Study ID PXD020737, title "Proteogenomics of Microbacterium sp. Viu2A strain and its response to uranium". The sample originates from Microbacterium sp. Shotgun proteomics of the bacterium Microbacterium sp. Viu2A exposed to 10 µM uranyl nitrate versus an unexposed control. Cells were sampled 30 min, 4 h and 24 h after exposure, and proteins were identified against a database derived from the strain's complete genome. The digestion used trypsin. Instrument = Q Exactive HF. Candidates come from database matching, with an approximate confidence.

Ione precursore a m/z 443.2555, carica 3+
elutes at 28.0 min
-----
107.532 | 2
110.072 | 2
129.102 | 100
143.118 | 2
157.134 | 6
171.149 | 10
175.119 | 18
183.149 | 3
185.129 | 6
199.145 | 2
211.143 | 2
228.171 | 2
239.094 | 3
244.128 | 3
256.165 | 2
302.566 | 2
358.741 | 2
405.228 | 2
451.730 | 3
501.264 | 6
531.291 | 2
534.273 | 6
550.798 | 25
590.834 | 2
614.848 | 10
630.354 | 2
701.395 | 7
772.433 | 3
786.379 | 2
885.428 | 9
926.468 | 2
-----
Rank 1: VKVVPRDEMVR
Match confidence: near certain, 99%
Modified residues: none | Mass error: +0.4 ppm | Explained intensity: 33% | Cleavages seen: 7 of 10 | Precursor neutral mass: 1326.745 Da | Order not shown by the fragments: P5-D7, M9-V10
Ions assigned:
175.12,y1
211.14,b2-NH3
228.17,b2
405.23,y3
451.73,y7^2+
501.26,y8^2+
534.27,y4
550.80,y9^2+
614.85,y10^2+
885.43,y7-NH3